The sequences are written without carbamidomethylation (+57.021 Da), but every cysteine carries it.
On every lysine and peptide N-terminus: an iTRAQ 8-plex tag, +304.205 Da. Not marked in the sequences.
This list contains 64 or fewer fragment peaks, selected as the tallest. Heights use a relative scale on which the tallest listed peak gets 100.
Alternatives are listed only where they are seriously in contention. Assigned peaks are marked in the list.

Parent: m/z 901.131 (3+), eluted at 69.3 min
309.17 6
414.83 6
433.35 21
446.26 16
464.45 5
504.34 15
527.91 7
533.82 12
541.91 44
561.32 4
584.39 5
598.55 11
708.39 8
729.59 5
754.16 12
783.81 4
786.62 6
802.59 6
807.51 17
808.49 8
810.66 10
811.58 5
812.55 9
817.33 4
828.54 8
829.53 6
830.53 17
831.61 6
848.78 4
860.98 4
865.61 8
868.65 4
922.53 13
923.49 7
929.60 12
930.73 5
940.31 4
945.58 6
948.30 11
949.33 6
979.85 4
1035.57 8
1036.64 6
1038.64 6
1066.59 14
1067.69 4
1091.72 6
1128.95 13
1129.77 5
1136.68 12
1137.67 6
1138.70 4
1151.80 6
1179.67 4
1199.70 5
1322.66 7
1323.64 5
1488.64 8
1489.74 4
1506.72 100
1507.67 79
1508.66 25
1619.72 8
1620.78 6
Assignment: no peptide assigned
Observed mass: 2700.371 Da

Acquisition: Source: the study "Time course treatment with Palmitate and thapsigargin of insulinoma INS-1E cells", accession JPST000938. This sample is of Rattus rattus origin. Cleavage enzyme: trypsin. Measured on LTQ Orbitrap Velos (CID). The fragment scans are low resolution (about ±0.5 m/z).